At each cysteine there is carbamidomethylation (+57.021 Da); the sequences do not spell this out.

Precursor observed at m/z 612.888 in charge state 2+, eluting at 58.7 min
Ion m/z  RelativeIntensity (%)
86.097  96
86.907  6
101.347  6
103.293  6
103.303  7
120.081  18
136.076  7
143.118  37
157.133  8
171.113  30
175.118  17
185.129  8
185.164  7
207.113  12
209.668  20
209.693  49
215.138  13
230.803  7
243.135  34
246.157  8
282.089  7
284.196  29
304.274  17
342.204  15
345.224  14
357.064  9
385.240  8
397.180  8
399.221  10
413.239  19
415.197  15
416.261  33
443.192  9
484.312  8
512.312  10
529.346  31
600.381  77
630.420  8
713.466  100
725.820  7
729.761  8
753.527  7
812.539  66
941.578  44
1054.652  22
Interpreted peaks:
86.097: imm L/I
143.118: a2
157.133: int LA-CO
171.113: b2
175.118: y1
185.129: int LA
215.138: int LE-CO
243.135: int LE
246.157: y2
284.196: b3
342.204: int LEV
345.224: y3
413.239: b4
416.261: y4
484.312: a5
512.312: b5
529.346: y5
600.381: y6
713.466: y7
812.539: y8
941.578: y9
1054.652: y10
First choice: GILEVLALAVAR [0.99]
Monoisotopic mass: 1223.7602 Da; Share of listed intensity explained: 74%; Backbone bonds with an ion: 10 of 11; From protein: Sec7 domain-containing protein (TGGT1_232190, S7WIZ9); Organism: Toxoplasma gondii; Observed mass: 1223.761 Da

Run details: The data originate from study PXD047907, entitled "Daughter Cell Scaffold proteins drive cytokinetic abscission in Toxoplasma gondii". The origin of the sample is Toxoplasma gondii GT1. Sample details: material: tachyzoites. Protease: trypsin. Acquisition instrument: Q Exactive.